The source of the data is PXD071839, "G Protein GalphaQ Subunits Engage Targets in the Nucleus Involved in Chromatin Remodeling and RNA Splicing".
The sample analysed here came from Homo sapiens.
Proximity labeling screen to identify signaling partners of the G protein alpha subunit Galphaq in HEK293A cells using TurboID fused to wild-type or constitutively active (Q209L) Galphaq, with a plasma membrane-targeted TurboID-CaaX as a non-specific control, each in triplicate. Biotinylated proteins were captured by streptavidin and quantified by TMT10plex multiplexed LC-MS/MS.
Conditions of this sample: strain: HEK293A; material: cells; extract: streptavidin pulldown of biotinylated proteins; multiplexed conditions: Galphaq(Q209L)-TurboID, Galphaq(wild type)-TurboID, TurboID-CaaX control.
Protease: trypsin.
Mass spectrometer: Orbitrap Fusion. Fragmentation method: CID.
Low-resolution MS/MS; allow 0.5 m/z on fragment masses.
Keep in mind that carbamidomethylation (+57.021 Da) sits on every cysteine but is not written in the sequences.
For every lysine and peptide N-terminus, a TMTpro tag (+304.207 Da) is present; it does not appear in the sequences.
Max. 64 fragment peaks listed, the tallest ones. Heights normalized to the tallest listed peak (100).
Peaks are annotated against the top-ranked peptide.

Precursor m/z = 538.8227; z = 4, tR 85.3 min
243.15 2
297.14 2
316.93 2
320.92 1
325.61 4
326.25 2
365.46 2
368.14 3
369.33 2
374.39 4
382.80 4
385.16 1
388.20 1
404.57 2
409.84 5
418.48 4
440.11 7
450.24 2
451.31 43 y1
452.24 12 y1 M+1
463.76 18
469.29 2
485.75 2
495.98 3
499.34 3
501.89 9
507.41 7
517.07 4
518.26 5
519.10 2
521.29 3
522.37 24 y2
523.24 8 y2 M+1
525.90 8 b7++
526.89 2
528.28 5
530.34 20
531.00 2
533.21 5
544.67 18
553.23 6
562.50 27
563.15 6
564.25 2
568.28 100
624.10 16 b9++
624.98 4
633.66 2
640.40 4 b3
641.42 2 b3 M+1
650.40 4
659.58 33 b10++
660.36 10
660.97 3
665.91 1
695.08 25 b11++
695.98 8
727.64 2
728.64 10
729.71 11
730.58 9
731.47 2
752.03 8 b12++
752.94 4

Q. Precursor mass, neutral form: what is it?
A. That works out to 2151.262 Da: (m/z − 1.00728) × 4.

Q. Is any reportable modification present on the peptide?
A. None to report.

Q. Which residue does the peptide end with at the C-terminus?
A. Lysine, symbol K.

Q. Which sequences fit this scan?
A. {"TPHPVLTPVAANQAK": 0.99}